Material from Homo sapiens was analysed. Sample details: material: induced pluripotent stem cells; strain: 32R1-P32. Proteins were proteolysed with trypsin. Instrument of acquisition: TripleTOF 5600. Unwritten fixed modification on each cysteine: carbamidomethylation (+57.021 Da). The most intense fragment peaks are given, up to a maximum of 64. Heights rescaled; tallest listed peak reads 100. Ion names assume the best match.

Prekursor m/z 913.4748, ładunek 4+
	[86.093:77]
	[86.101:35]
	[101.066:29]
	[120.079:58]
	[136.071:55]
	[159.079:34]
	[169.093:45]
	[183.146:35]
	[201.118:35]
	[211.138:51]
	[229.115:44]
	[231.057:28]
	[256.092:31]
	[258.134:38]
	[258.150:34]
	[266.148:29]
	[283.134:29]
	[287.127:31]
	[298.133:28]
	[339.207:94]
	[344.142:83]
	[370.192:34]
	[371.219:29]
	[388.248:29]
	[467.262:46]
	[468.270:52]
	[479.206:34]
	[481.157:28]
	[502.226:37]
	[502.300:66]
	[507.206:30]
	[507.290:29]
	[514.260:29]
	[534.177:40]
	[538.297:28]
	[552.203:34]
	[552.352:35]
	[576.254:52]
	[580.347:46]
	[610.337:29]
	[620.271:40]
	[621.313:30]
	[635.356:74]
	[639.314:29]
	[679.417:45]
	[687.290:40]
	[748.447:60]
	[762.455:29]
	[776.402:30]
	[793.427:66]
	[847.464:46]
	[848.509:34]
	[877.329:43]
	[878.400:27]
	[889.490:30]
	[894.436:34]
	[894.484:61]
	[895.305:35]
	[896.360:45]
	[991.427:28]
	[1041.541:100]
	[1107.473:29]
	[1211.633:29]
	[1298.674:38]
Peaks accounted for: 120.079 (Imm-F) | 159.079 (b2) | 258.150 (y2-17) | 388.248 (y3) | 467.262 (int PIQQ) | 481.157 (int SYDD) | 502.300 (y4) | 534.177 (b5-18) | 552.203 (b5) | 580.347 (int PIQQL) | 635.356 (int PAPIQQ) | 679.417 (int PIQQLV) | 776.402 (y6-17) | 793.427 (y6) | 877.329 (b8-18) | 894.484 (y7) | 1041.541 (y8) | 1107.473 (b10) | 1211.633 (y10) | 1298.674 (y11)
Peptide: ASYDDIDDLVIPAPIQQLVTGQSGLFTQYNIQK (confidence 90%)
Modified residues: none; Theoretical neutral mass: 3649.8516 Da; Intensity explained: 35%; Bond coverage: 10 of 32; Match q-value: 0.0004; Neutral mass: 3649.870 Da; Order not shown by the fragments: A1-S2, Y3-D5, I6-V10, I11-Q22, G24-L25, Q28-Y29, I31-K33